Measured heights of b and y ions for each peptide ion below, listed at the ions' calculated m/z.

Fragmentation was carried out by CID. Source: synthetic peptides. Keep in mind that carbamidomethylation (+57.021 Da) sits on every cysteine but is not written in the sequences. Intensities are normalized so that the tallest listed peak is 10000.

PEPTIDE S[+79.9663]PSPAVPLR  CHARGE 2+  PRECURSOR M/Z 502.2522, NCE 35
(385.256 10000) "y3"
(652.414 5000) "y6"
(619.249 4700) "b6"
(370.227 4299) "y7++"
(484.324 2500) "y4"
(352.090 2300) "b3"
(265.058 2200) "b2"
(326.711 1300) "y6++"
(520.180 800) "b5"
(555.361 400) "y5"
(175.119 300) "y1"
(418.753 300) "y8++"
(739.446 300) "y7"
(829.386 300) "b8"
(288.203 200) "y2"
(449.143 200) "b4"
(242.666 100) "y4++"

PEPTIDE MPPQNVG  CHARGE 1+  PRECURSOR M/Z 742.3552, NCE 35
(667.323 10000) "b6"
(514.262 3601) "y5"
(611.315 2400) "y6"
(568.255 1899) "b5"
(454.212 800) "b4"
(326.153 200) "b3"

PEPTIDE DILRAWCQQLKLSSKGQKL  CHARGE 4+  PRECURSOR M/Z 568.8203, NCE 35
(682.054 10000) "y17+++"
(714.393 3301) "b18+++"
(644.360 1300) "y16+++"
(679.412 1000) "y12++"
(551.353 800) "y10++"
(759.427 500) "y13++"
(445.277 400) "y4"
(671.695 400) "b17+++"
(755.420 400) "b6"
(229.118 300) "b2"
(494.811 300) "y9++"
(615.382 300) "y11++"
(453.277 200) "y12+++"
(498.303 200) "b4"
(506.620 200) "y13+++"
(642.830 200) "b10++"
(660.404 200) "y6"
(747.436 200) "y7"
(763.419 200) "b12++"
(860.520 200) "y8"
(915.451 200) "b7"
(260.197 100) "y2"
(458.229 100) "b7++"
(586.287 100) "b9++"
(806.935 100) "b13++"
(887.985 100) "y15++"
(914.499 100) "b15++"

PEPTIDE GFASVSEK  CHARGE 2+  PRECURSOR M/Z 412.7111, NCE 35
(620.325 10000) "y6"
(205.097 3799) "b2"
(549.288 3601) "y5"
(276.155 1500) "y2"
(363.187 1300) "y3"
(462.256 1000) "y4"
(310.666 200) "y6++"
(384.200 200) "y7++"

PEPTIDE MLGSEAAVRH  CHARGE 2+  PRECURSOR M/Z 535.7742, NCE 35
(915.472 10000) "b9"
(518.228 9546) "b5"
(826.417 8862) "y8"
(413.712 4773) "y8++"
(482.283 4773) "y4"
(682.363 4319) "y6"
(470.254 3865) "y9++"
(553.320 3865) "y5"
(312.178 2727) "y2"
(156.077 2500) "y1"
(411.246 2500) "y3"
(759.371 2273) "b8"
(245.132 1818) "b2"
(589.265 1818) "b6"
(660.302 1591) "b7"
(769.395 1364) "y7"
(302.153 1136) "b3"
(277.164 909) "y5++"
(341.685 909) "y6++"
(385.201 909) "y7++"
(458.239 909) "b9++"
(389.185 682) "b4"
(939.501 454) "y9"